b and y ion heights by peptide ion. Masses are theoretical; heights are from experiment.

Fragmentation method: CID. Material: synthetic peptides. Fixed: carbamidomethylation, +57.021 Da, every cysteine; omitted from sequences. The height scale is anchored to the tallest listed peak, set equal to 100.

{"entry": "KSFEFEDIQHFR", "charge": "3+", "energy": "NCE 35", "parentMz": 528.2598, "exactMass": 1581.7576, "peaks": [[175.119, 2, "y1"], [230.127, 2, "y3(2+)"], [322.187, 8, "y2"], [350.698, 14, "y5(2+)"], [408.212, 8, "y6(2+)"], [442.195, 3, "b7(2+)"], [459.246, 19, "y3"], [492.245, 2, "b4"], [546.267, 10, "y8(2+)"], [587.305, 15, "y4"], [610.788, 14, "y9(2+)"], [631.296, 4, "b10(2+)"], [639.314, 3, "b5"], [684.323, 23, "y10(2+)"], [700.389, 4, "y5"], [704.830, 2, "b11(2+)"], [727.839, 100, "y11(2+)"], [768.356, 3, "b6"], [815.416, 4, "y6"], [883.383, 15, "b7"], [944.458, 2, "y7"], [996.467, 3, "b8"], [1091.527, 2, "y8"]]}

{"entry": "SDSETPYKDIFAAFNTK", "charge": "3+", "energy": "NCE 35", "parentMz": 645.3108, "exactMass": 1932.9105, "peaks": [[203.066, 1, "b2"], [248.160, 2, "y2"], [290.098, 2, "b3"], [326.177, 4, "y6(2+)"], [362.203, 9, "y3"], [399.711, 40, "y7(2+)"], [419.141, 2, "b4"], [456.253, 3, "y8(2+)"], [509.272, 60, "y4"], [512.217, 10, "b9(2+)"], [520.189, 8, "b5"], [568.759, 50, "b10(2+)"], [577.814, 2, "y10(2+)"], [580.309, 84, "y5"], [617.241, 16, "b6"], [651.346, 47, "y6"], [659.346, 2, "y11(2+)"], [677.812, 57, "b12(2+)"], [707.872, 39, "y12(2+)"], [713.330, 64, "b13(2+)"], [758.396, 18, "y13(2+)"], [780.305, 7, "b7"], [786.864, 12, "b14(2+)"], [798.414, 100, "y7"], [822.917, 8, "y14(2+)"], [843.886, 5, "b15(2+)"], [866.433, 36, "y15(2+)"], [894.410, 6, "b16(2+)"], [908.400, 5, "b8"], [911.499, 2, "y8"], [923.947, 1, "y16(2+)"], [1023.427, 15, "b9"], [1136.511, 24, "b10"], [1283.579, 2, "b11"]]}

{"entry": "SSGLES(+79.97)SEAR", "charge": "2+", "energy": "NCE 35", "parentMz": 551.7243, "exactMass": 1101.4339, "peaks": [[175.119, 78, "y1"], [232.093, 39, "b3"], [246.156, 61, "y2"], [315.118, 17, "y5(2+)"], [345.177, 92, "b4"], [375.199, 41, "y3"], [379.639, 8, "y6(2+)"], [436.181, 58, "y7(2+)"], [462.231, 49, "y4"], [464.692, 93, "y8(2+)"], [474.219, 63, "b5"], [508.208, 94, "y9(2+)"], [629.229, 96, "y5"], [641.218, 7, "b6"], [728.250, 23, "b7"], [758.272, 100, "y6"], [857.292, 18, "b8"], [871.356, 24, "y7"], [928.330, 89, "b9"]]}

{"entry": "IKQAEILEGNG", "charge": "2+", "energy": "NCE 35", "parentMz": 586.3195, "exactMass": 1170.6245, "peaks": [[190.082, 4, "y2"], [242.186, 7, "b2"], [247.104, 10, "y3"], [285.666, 1, "b5(2+)"], [342.208, 2, "b6(2+)"], [370.245, 4, "b3"], [376.146, 26, "y4"], [398.750, 2, "b7(2+)"], [441.282, 15, "b4"], [463.271, 10, "b8(2+)"], [489.230, 77, "y5"], [491.782, 9, "b9(2+)"], [529.777, 5, "y10(2+)"], [548.803, 70, "b10(2+)"], [570.325, 54, "b5"], [602.314, 37, "y6"], [683.409, 100, "b6"], [731.357, 20, "y7"], [796.493, 71, "b7"], [802.394, 4, "y8"], [925.535, 44, "b8"], [930.453, 17, "y9"], [982.557, 7, "b9"], [1058.548, 2, "y10"]]}

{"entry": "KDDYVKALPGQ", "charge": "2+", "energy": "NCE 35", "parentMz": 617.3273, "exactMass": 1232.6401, "peaks": [[204.098, 7, "y2"], [244.129, 6, "b2"], [301.151, 57, "y3"], [311.148, 4, "b5(2+)"], [356.721, 3, "y7(2+)"], [359.156, 10, "b3"], [375.195, 1, "b6(2+)"], [414.235, 16, "y4"], [438.253, 2, "y8(2+)"], [467.256, 4, "b8(2+)"], [485.272, 7, "y5"], [495.766, 3, "y9(2+)"], [515.782, 18, "b9(2+)"], [522.219, 10, "b4"], [544.293, 24, "b10(2+)"], [553.280, 15, "y10(2+)"], [621.288, 5, "b5"], [712.435, 18, "y7"], [749.383, 16, "b6"], [820.420, 16, "b7"], [875.499, 22, "y8"], [933.504, 100, "b8"], [990.525, 12, "y9"], [1030.557, 9, "b9"], [1087.578, 12, "b10"], [1105.552, 27, "y10"]]}

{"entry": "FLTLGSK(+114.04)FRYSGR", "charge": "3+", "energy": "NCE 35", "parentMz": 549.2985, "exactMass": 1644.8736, "peaks": [[261.160, 7, "b2"], [362.207, 4, "b3"], [393.206, 2, "y6(2+)"], [475.292, 1, "b4"], [514.275, 4, "y7(2+)"], [532.313, 1, "b5"], [557.791, 3, "y8(2+)"], [586.302, 26, "y9(2+)"], [642.844, 20, "y10(2+)"], [693.368, 100, "y11(2+)"], [749.910, 2, "y12(2+)"]]}

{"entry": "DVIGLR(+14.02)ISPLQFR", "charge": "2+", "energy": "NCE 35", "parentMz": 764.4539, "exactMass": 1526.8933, "peaks": [[322.187, 2, "y2"], [328.187, 1, "b3"], [385.208, 3, "b4"], [498.292, 2, "b5"], [515.811, 1, "y8(2+)"], [539.835, 1, "b10(2+)"], [563.330, 1, "y4"], [572.353, 1, "y9(2+)"], [600.864, 3, "y10(2+)"], [603.864, 2, "b11(2+)"], [657.406, 4, "y11(2+)"], [660.383, 10, "y5"], [668.409, 10, "b6"], [677.398, 2, "b12(2+)"], [706.940, 100, "y12(2+)"], [747.415, 21, "y6"], [781.493, 2, "b7"], [860.499, 19, "y7"], [868.525, 8, "b8"], [1078.662, 8, "b10"], [1206.720, 11, "b11"], [1353.789, 5, "b12"]]}